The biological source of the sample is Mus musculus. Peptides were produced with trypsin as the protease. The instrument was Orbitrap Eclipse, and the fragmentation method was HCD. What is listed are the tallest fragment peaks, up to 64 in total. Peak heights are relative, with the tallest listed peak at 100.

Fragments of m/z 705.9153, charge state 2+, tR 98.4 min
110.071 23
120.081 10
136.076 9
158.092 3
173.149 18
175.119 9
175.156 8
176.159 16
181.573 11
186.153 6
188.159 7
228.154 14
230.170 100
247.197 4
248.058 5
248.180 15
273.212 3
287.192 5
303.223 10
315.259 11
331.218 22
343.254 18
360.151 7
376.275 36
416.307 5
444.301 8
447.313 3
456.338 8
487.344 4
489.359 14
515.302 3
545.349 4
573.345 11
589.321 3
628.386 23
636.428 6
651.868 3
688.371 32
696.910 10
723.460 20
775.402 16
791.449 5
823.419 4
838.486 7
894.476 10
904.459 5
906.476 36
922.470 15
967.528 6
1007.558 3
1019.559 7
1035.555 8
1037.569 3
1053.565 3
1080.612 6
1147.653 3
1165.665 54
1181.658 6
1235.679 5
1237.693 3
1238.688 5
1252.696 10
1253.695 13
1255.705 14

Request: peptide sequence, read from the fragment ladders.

The precursor at m/z 705.9153, charge 2+, has a neutral mass of 1409.816 Da.

With water plus a proton (19.018) as the starting point, the y ladder from the C-terminus reads:
y1 376.275: +357.257 = K(+229.16)
y2 489.359: +113.084 = L/I
y3 636.428: +147.069 = F
y4 723.460: +87.032 = S
y5 838.486: +115.026 = D
y6 967.528: +129.042 = E
y7 1080.612: +113.084 = L/I
MH+ minus the last y ion: 330.21 = T with the terminal +229.16

Beginning at a proton (1.007), read the b ions from the N-terminus:
b1 331.218: +330.211 = T with the terminal +229.16
b2 444.301: +113.083 = L/I
b3 573.345: +129.044 = E
b4 688.371: +115.026 = D
b5 775.402: +87.031 = S
b6 922.470: +147.068 = F
b7 1035.555: +113.085 = L/I
What is left from the last b ion to MH+ less water: 357.26 = K(+229.16)

It matches (+229.16)-TLEDSFLK(+229.16), which is 1409.817 Da by calculation. The steps do not tell L from I, so the letters chosen there are not shown by the ladders.

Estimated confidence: 0.99
Fragment matches: y1 (376.275), y2 (489.359), y3 (636.428), y4 (723.460), y5 (838.486), y6 (967.528), y7 (1080.612), b1 (331.218), b2 (444.301), b3 (573.345), b4 (688.371), b5 (775.402), b6 (922.470), b7 (1035.555), b6-18 (904.459), a1 (303.223), a2 (416.307), a3 (545.349), a6 (894.476), a7 (1007.558), precursor-18^2 (696.910), imm. F (120.081), cleaved tag (230.170)